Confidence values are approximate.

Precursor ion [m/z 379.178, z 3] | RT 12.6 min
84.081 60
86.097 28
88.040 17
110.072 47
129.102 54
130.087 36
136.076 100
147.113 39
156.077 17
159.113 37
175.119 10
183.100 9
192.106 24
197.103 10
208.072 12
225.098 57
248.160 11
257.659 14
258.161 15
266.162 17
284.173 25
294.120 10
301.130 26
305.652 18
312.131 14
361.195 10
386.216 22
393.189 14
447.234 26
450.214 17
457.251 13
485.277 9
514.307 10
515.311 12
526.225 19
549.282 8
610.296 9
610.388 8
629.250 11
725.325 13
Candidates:
* SHSVDYYHK	0.99
Mods: none
Calculated monoisotopic mass: 1134.5094 Da
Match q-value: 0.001
What each peak is: y1 147.113 | y2 284.173 | y3 447.234 | y4 610.296 | y4++ 305.652 | y5 725.325 | b2 225.098 | b3 312.131 | b5 526.225 | y1-H2O 129.102 | y1-NH3 130.087 | y2-H2O 266.162 | b3-H2O 294.120 | b4-H2O 393.189 | a2 197.103 | YH internal 301.130 | K-NH3 immonium 84.081 | D immonium 88.040 | H immonium 110.072 | Y immonium 136.076

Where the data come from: Sample: Maribacter sp. MAR_2009_72. Recorded for this sample: strain: MAR_2009_72 (DSM 29384); material: cells; medium: HaHa_100V with 0.3 g/L casamino acids; treatment: galactose; dose: 2 g/L; time: harvest at OD600 0.25. Proteolytic enzyme: trypsin. Recorded with HCD fragmentation (instrument: Q Exactive HF).